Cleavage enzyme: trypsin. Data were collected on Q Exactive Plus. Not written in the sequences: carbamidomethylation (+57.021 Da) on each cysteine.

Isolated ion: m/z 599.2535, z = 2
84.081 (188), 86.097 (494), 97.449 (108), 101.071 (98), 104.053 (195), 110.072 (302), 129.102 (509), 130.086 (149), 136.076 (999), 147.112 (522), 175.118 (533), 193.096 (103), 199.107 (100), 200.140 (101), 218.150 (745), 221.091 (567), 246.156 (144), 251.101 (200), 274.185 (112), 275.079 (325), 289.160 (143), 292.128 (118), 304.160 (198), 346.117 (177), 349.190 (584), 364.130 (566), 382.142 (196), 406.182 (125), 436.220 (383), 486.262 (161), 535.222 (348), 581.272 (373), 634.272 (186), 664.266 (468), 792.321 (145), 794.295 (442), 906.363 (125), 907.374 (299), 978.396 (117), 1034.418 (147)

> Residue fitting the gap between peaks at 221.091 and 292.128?
Peak-to-peak difference 71.037; matches alanine (A), residue mass 71.037.

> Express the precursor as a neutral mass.
1196.492 Da. Working: subtract the proton mass 1.00728 from the m/z, then multiply by 2.

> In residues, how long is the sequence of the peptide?
The peptide is 10 residues long.

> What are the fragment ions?
immonium Q (101.07); immonium Y (136.08); y1 (175.12); a2 (193.10); b2 (221.09); y2 (246.16); b3 (292.13); y3 (406.18); y4 (535.22); y5 (664.27); b7 (792.32); y7 (906.36); y9 (1034.42)

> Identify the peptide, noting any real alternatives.
YGANQEECAR
How sure: 0.99

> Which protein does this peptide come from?
Kinase suppressor of Ras 2 (Ksr2, Q3UVC0), residues 134 to 143.

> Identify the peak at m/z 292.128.
The peak at m/z 292.128 is the ion b3, which here means the first 3 residues (YGA), charge 1+.

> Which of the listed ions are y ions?
y1, y2, y3, y4, y5, y7 and y9.